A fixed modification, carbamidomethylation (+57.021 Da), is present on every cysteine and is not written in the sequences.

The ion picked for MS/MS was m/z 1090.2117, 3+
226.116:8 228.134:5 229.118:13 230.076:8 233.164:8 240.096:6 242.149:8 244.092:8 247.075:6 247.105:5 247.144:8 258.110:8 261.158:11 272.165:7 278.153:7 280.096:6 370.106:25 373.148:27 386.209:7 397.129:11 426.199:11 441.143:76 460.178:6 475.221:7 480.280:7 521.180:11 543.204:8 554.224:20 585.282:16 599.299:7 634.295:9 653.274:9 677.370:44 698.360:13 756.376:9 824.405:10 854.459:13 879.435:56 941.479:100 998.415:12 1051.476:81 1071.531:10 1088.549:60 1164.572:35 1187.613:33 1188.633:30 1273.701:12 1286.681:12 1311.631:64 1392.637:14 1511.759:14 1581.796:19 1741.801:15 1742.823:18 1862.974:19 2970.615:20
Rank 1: SFVHNLSGVFVVLQGGTNTFLGDSDAANVFR 90%
Theoretical neutral mass: 3267.6313 Da
Intensity explained: 55%
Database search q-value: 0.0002
Annotation:
228.13 int(NL)
233.16 int(FL-CO)
242.15 int(LQ)
247.14 int(FV)
258.11 int(DAA)
261.16 int(FL)
585.28 b(5)
677.37 y(6)
698.36 b(6)
824.41 b(8)-H2O
879.44 y(8)
941.48 b(9)
1051.48 y(10)
1071.53 b(10)-NH3
1088.55 b(10)
1164.57 y(11)
1187.61 b(11)
1286.68 b(12)
1311.63 y(12)
1741.80 y(17)

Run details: Origin (species): Schistosoma mansoni. Sample details: material: male head; time: adult, 45 days after mouse infection; sex: male. Proteins were subjected to digestion with trypsin.